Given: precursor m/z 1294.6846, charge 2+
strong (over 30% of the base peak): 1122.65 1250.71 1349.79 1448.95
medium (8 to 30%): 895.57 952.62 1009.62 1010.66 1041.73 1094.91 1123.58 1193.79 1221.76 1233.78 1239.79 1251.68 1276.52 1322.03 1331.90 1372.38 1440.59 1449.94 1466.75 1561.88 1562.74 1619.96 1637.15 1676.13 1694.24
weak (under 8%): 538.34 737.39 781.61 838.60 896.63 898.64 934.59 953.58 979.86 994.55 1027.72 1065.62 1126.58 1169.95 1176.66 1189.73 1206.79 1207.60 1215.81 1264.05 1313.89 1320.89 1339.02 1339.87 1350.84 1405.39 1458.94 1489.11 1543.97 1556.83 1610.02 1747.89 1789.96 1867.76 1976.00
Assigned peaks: y4 538.34; y7 737.39; y8 838.60; y9 895.57; y10 952.62; y11 1065.62; y12 1122.65; y13 1193.79; y14 1250.71; y15 1349.79; y16 1448.95; y17 1561.88; y19 1789.96; b9 1027.72; b11 1239.79; b12 1339.02; b14 1466.75; b16 1637.15; b17 1694.24; y10-18 934.59; y13-17 1176.66; y14-17 1233.78; y15-18 1331.90; y17-18 1543.97; b9-18 1009.62; b11-18 1221.76; b12-18 1320.89; b12-17 1322.03; b16-17 1619.96; b17-18 1676.13; y10 13C 953.58; y14 13C 1251.68; b12 13C 1339.87; y15 13C 1350.84; y17 13C 1562.74
ID: TIIEDNIDILVVGAGLGGTGAAYEAR [confident, 99%]
Elemental formula: C113H186N30O39; Calculated monoisotopic mass: 2587.3493 Da; Error: +2.0 ppm; Bond coverage: 13 of 25; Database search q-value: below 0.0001; Precursor neutral mass: 2587.355 Da

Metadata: The study covers Bathymodiolus thermophilus and Bathymodiolus azoricus. Sample details: material: gill tissue. Enzymatic digestion was performed using trypsin. Low-resolution MS/MS; allow 0.5 m/z on fragment masses.